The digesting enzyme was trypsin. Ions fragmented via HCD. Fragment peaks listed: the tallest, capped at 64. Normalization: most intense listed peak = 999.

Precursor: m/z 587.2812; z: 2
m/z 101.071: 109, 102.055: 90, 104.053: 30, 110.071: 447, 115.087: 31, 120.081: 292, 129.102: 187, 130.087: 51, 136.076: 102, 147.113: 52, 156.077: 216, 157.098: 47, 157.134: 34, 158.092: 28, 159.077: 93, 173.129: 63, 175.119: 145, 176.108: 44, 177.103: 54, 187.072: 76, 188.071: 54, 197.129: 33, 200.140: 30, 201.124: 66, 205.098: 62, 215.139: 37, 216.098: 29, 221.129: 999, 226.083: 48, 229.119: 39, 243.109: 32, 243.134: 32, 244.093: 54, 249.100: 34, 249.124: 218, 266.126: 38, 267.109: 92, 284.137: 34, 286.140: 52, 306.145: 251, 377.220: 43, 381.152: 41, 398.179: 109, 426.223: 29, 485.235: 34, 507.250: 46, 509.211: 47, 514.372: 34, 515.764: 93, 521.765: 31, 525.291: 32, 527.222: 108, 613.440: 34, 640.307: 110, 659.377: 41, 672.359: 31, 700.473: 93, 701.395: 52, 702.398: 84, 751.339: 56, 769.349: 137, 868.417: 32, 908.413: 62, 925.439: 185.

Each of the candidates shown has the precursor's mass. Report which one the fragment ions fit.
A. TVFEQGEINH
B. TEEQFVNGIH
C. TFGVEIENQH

Final answer: C, TFGVEIENQH.

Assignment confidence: 99%
Peak annotations:
156.08 → y1
284.14 → y2
398.18 → y3
527.22 → y4
640.31 → y5
769.35 → y6
868.42 → y7
925.44 → y8
249.12 → b2
306.15 → b3
266.13 → y2-H2O
267.11 → y2-NH3
381.15 → y3-NH3
509.21 → y4-H2O
751.34 → y6-H2O
908.41 → y8-NH3
221.13 → a2
129.10 → int GV-CO
157.10 → int GV
177.10 → int FG-CO
201.12 → int VE-CO
205.10 → int FG
215.14 → int EI-CO
216.10 → int EN-CO
226.08 → int EN-H2O
229.12 → int VE
243.11 → int NQ
243.13 → int EI
244.09 → int EN
286.14 → int GVE
485.24 → int IENQ
101.07 → Imm-Q
102.06 → Imm-E
110.07 → Imm-H
120.08 → Imm-F